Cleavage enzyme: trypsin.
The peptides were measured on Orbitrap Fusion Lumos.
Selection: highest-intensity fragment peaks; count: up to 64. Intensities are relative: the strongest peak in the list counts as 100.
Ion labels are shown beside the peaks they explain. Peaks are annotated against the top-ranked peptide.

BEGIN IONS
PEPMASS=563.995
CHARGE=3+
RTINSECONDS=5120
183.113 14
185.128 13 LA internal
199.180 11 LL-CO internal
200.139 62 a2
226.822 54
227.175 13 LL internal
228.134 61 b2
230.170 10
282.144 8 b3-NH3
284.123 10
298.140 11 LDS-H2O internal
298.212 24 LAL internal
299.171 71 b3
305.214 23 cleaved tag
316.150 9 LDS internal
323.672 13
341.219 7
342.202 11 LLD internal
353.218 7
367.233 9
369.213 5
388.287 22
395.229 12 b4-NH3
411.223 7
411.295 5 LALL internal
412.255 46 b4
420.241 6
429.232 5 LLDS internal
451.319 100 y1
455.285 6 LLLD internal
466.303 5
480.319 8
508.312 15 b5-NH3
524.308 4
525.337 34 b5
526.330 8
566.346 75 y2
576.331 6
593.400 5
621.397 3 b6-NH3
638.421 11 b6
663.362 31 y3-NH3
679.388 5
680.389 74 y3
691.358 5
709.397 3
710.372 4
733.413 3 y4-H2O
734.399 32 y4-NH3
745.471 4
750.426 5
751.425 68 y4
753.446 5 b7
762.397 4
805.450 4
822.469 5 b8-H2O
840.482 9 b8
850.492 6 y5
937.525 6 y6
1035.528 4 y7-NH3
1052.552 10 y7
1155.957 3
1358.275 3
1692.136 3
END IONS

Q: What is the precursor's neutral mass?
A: 1688.963 Da, which is the difference m/z − 1.00728 multiplied by 3.

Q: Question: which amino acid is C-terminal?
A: It is lysine (K).

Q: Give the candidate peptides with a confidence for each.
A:
1. NLALLLDSVANDK(+304.21) (99%)

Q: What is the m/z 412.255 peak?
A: m/z 412.255 = b4; the first 4 residues (NLAL), charge 1+.

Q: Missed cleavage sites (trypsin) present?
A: The peptide contains none.

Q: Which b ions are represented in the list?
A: b2, b3, b4, b5, b6, b7 and b8.

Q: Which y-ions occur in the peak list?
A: y1, y2, y3, y4, y5, y6 and y7.